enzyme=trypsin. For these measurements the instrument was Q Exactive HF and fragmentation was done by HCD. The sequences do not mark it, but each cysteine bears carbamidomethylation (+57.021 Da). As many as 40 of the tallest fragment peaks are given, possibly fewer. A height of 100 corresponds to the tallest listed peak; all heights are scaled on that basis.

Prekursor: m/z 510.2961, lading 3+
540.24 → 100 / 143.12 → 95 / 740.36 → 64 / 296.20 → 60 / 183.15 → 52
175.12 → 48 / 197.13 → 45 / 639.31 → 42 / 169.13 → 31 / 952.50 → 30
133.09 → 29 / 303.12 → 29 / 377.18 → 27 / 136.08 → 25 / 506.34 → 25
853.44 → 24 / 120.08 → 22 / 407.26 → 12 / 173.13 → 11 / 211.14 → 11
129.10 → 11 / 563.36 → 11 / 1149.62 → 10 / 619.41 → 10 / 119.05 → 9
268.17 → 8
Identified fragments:
mz,ion
175.12,y1 +R
377.18,y3 +SD
540.24,y4 +Y
639.31,y5 +V
740.36,y6 +T
853.44,y7 +I
268.17,b3 +GLP
143.12,a2
169.13,int. PV-CO
183.15,int. LP-CO
197.13,int. PV
211.14,int. LP
296.20,int. PVV
407.26,int. PIPV
506.34,int. PIPVV
136.08,imm. Y
Matches: {"GLPIPVVITVYSDR": "99%"}
Modifications: none
Chemical formula: C71H117N17O20
Precursor mass error: +0.3 ppm
Share of listed intensity explained: 80%
Bond coverage: 7 of 13
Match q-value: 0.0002
Precursor neutral mass: 1527.866 Da
Order taken from the database: G1-P3, I4-V7, S12-D13